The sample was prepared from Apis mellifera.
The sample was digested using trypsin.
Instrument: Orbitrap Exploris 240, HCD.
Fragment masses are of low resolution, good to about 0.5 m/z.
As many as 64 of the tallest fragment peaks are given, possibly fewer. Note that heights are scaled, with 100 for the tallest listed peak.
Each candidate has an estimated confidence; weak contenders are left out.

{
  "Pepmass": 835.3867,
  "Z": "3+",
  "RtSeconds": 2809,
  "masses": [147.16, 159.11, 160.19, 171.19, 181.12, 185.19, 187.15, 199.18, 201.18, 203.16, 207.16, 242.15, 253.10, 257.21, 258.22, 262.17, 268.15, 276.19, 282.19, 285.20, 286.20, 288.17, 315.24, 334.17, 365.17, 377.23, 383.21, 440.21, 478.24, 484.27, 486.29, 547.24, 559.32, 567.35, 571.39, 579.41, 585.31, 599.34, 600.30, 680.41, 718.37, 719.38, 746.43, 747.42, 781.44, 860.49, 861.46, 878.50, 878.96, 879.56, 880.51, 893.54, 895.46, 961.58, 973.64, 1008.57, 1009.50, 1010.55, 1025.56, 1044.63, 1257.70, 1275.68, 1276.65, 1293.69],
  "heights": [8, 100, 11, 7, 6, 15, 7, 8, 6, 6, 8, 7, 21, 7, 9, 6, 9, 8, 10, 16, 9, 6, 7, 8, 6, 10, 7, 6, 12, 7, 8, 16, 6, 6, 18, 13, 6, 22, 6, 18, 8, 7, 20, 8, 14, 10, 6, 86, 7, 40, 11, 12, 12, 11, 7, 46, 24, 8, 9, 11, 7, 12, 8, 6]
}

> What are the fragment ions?
  147.16 y1 +K
  276.19 y2 +E
  377.23 y3 +T
  478.24 y4 +T
  579.41 y5 +T
  680.41 y6 +T
  781.44 y7 +T
  878.50 y8 +P
  1025.56 y9 +M(+15.99)
  201.18 b2 +IS
  315.24 b3 +N
  599.34 b5 +FH
  746.43 b6 +F
  893.54 b7 +F
  1008.57 b8 +D
  1293.69 b11 +PST
  258.22 y2-H2O
  860.49 y8-H2O
  1275.68 b11-H2O
  571.39 a5
  159.11 immonium W
  600.30 b5 13C
  747.42 b6 13C
  1009.50 b8 13C

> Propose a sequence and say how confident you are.
ISNFHFFDPSTWM(+15.99)PTTTTTEK 95%

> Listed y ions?
y1, y2, y3, y4, y5, y6, y7, y8 and y9.